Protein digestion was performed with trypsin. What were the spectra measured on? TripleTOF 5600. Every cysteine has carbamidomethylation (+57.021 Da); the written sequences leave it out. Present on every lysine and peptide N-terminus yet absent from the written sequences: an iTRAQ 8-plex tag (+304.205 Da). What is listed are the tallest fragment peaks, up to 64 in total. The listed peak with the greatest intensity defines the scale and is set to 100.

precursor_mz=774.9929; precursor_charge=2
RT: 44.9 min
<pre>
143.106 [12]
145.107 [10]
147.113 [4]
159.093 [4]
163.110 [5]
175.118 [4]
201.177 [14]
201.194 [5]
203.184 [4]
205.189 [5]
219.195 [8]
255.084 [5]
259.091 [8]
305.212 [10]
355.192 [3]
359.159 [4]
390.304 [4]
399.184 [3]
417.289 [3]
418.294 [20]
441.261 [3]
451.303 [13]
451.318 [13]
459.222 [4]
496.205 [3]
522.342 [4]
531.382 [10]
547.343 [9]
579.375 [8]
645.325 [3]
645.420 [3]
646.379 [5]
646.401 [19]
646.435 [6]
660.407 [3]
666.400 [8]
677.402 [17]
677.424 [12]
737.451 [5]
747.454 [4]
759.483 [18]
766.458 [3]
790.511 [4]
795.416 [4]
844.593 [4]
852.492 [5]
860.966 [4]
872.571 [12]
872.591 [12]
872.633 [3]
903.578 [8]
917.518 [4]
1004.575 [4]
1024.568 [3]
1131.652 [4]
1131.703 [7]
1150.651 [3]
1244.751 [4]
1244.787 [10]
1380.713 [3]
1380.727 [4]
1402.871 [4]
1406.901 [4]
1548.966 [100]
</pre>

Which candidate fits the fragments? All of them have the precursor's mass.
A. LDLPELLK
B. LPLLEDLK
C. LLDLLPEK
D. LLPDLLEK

Answer: C, LLDLLPEK.

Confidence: 0.99
Peak annotations: {"418.294": "b1", "646.401": "b3", "759.483": "b4", "451.318": "y1", "677.424": "y3", "872.571": "b5", "531.382": "b2", "305.212": "whole tag", "903.578": "y5", "1131.703": "y7", "390.304": "a1", "790.511": "y4"}